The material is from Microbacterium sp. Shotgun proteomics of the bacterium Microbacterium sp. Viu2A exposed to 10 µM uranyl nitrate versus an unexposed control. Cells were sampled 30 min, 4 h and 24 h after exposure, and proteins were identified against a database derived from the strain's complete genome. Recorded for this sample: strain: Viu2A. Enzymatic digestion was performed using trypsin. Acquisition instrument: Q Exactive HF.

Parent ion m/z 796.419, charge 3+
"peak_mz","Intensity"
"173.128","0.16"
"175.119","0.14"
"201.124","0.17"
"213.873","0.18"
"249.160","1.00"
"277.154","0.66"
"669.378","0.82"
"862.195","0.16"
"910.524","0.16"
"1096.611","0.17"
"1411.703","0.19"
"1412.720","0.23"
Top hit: YLVTVAETVGEEWLQPHLFR
How sure: very likely, 90%
Elemental formula: C112H167N27O31 | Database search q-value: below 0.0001 | Neutral mass: 2386.235 Da | Order taken from the database: Y1-L2, V3-V9, G10-E12, L14-Q15, P16-F19
Labelled peaks: 175.119 y1 | 669.378 y5 | 910.524 y7 | 1096.611 y8 | 1411.703 y11 | 277.154 b2 | 249.160 a2 | 173.128 int(VT-28) | 201.124 int(VT)